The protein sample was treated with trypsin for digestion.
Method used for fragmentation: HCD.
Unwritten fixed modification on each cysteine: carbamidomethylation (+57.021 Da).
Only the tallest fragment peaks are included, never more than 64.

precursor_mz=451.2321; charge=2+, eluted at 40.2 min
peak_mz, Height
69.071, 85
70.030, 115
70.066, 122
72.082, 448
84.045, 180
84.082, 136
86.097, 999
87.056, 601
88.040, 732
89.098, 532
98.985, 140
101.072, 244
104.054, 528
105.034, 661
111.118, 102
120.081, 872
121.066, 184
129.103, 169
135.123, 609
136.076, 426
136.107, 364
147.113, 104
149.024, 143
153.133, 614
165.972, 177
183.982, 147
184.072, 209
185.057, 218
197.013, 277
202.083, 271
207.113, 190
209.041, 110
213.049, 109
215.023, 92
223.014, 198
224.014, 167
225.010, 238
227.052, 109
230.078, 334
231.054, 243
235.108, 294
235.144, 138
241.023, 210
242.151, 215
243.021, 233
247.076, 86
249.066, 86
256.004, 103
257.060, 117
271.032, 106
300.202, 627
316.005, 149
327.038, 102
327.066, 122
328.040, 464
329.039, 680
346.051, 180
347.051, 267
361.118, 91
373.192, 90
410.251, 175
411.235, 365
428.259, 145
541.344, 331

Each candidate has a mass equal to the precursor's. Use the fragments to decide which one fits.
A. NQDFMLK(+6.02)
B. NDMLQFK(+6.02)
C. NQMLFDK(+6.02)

Option B. Matched b and y ions stand at 1 for A, 6 for B and 1 for C.

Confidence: secure, 99%
Matched peaks: 84.045: immonium Q-NH3, 86.097: immonium L/I, 87.056: a1, 88.040: immonium D, 101.072: immonium Q, 104.054: immonium M, 120.081: immonium F, 135.123: y1-H2O, 136.107: y1-NH3, 153.133: y1, 202.083: a2, 213.049: b2-NH3, 230.078: b2, 300.202: y2, 361.118: b3, 373.192: int. MLQ, 410.251: y3-H2O, 411.235: y3-NH3, 428.259: y3, 541.344: y4